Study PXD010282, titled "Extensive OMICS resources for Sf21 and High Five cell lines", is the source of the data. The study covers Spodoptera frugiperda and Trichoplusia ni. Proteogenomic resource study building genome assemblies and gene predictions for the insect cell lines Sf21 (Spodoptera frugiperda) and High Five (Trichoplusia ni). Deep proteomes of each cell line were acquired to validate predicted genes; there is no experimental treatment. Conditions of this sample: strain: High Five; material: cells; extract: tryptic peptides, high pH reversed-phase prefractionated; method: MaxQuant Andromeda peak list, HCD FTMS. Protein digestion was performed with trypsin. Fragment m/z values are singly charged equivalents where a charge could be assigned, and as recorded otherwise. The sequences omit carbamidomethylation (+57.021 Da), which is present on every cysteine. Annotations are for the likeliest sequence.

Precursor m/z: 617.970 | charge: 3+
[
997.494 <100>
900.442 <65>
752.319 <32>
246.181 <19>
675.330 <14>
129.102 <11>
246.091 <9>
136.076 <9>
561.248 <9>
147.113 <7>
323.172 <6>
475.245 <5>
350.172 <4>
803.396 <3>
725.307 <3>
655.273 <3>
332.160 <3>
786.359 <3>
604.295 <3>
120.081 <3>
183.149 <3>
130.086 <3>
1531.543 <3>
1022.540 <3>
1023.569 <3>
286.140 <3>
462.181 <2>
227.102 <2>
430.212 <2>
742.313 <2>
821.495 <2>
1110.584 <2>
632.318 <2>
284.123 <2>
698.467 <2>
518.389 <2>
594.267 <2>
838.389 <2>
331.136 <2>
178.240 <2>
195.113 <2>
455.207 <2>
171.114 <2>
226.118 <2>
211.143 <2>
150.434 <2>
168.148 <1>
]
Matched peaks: imm. F (120.081), y1-H2O (129.102), y1-NH3 (130.086), imm. Y (136.076), y1 (147.113), LP-CO internal (183.149), PP internal (195.113), LP internal (211.143), PQ internal (226.118), b2 (246.091), y2 (246.181), PPQ internal (323.172), SVY-H2O internal (332.160), SVY internal (350.172), b4-H2O (462.181), y5 (475.245), b5-H2O (561.248), y6 (604.295), y7 (675.330), b6-NH3 (725.307), b6 (742.313), y8-NH3 (786.359), y8 (803.396), b7-NH3 (838.389), y9 (900.442), y10 (997.494), y11 (1110.584)
Best match: MNFSVYLPPQAEGGDVK
Match probability: 0.99
Competing matches: n/a
Modifications: none
Elemental formula: C83H126N20O26S
Explained intensity: 80%
Bond coverage: 10 of 16
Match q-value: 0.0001
Order taken from the database: M1-N2, F3-Y6, G13-D15